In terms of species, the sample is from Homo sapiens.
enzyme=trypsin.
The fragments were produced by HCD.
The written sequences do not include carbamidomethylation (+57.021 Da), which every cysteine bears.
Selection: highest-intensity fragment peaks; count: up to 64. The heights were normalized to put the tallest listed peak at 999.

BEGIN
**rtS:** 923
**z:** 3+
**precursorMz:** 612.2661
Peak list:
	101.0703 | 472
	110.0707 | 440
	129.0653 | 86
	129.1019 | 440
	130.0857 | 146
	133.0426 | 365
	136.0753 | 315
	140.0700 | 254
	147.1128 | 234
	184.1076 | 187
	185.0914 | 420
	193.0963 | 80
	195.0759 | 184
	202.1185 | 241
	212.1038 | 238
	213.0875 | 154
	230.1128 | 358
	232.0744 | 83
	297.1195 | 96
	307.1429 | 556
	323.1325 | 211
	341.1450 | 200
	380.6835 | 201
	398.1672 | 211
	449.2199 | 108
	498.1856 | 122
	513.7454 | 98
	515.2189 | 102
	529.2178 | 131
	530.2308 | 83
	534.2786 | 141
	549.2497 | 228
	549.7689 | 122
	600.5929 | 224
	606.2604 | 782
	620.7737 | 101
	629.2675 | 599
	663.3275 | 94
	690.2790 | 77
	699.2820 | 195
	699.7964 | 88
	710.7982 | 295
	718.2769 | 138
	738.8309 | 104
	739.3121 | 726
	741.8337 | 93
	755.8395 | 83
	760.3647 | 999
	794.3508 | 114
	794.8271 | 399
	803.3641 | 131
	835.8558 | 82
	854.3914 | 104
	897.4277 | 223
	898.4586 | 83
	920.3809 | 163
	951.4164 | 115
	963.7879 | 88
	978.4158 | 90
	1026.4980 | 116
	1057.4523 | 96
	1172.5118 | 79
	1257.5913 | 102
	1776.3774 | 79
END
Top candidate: QTQGYCAEHPEGGICK
Estimated confidence: 0.99
Not ruled out: -
Modifications: only the fixed ones | Elemental formula: C75H115N23O27S2 | Calculated monoisotopic mass: 1833.7774 Da | Bonds covered: 11 of 15 | Neutral mass: 1833.776 Da
Peaks accounted for: a1 101.0703; imm(H) 110.0707; y1-H2O 129.1019; y1-NH3 130.0857; imm(C(cam)) 133.0426; imm(Y) 136.0753; y1 147.1128; a2 202.1185; b2-H2O 212.1038; b2-NH3 213.0875; b2 230.1128; CA internal 232.0744; y2 307.1429; b3-NH3 341.1450; y7++ 380.6835; b4-NH3 398.1672; y8++ 449.2199; y9++ 513.7454; b9-H2O++ 529.2178; y5 534.2786; y10++ 549.2497; p-H2O+++ 606.2604; y11++ 629.2675; b13-H2O++ 699.2820; y12++ 710.7982; y13++ 739.3121; y7 760.3647; y14-H2O++ 794.3508; y14-NH3++ 794.8271; y8 897.4277